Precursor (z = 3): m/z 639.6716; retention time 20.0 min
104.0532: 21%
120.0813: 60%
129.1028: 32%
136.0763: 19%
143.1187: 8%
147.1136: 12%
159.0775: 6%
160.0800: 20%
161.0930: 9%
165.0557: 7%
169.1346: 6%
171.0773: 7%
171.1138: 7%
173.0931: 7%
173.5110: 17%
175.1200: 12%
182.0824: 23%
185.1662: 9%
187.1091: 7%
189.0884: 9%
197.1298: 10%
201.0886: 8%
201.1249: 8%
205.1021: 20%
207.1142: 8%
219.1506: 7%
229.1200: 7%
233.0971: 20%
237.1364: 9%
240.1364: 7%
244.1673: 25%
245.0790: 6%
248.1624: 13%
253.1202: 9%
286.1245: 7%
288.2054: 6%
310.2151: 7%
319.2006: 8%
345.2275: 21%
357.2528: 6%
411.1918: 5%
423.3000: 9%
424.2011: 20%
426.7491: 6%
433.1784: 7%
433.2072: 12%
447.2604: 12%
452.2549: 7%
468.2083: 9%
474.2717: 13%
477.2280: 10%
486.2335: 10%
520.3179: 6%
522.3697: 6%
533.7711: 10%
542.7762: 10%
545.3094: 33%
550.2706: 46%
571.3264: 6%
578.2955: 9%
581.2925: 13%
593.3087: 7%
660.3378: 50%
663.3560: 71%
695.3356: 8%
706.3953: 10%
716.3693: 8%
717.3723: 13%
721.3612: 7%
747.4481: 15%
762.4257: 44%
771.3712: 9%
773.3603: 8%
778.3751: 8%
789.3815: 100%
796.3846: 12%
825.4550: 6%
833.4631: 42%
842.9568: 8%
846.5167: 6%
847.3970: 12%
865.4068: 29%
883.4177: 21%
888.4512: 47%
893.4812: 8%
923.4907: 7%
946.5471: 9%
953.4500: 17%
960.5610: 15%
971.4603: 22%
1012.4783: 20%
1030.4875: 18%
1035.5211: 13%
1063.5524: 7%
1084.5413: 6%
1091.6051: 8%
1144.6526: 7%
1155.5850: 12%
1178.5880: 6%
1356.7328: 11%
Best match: MTAEKPDPTLAVICGAATK
Chance of being right: 0.99
PTMs: none | Formula: C82H141N21O27S2 | Mass error: +9.5 ppm | Matched intensity: 35% | Bond coverage: 14 of 18 | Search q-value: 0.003 | Protein: Acetyl-CoA carboxylase (ACC1, Q00955) | Stretches of unproven order: A3-E4, P6-D7, P8-T9, G15-A16
Annotation: 147.11 (y1+), 248.16 (y2+), 319.20 (y3+), 447.26 (y5+), 550.27 (y6+), 663.36 (y7+), 762.43 (y8+), 833.46 (y9+), 946.55 (y10+), 1144.65 (y12+), 1356.73 (y14+), 842.96 (y17++), 893.48 (y18++), 233.10 (b2+), 433.18 (b4+), 773.36 (b7+), 971.46 (b9+), 486.23 (b9++), 1084.54 (b10+), 542.78 (b10++), 1155.59 (b11+), 578.30 (b11++), 129.10 (y1-H2O+), 187.11 (y4-NH3++), 286.12 (b3-H2O+), 953.45 (b9-H2O+), 477.23 (b9-H2O++), 533.77 (b10-H2O++), 205.10 (a2+), 411.19 (internal PDPT), 104.05 (immonium M)

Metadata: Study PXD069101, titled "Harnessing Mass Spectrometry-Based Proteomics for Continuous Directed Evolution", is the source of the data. The sample under study is from Saccharomyces cerevisiae. Sample details: method: nano C18 LC, Orbitrap Fusion DDA, label-free. The digest was prepared with trypsin. Peptide fragmentation: HCD.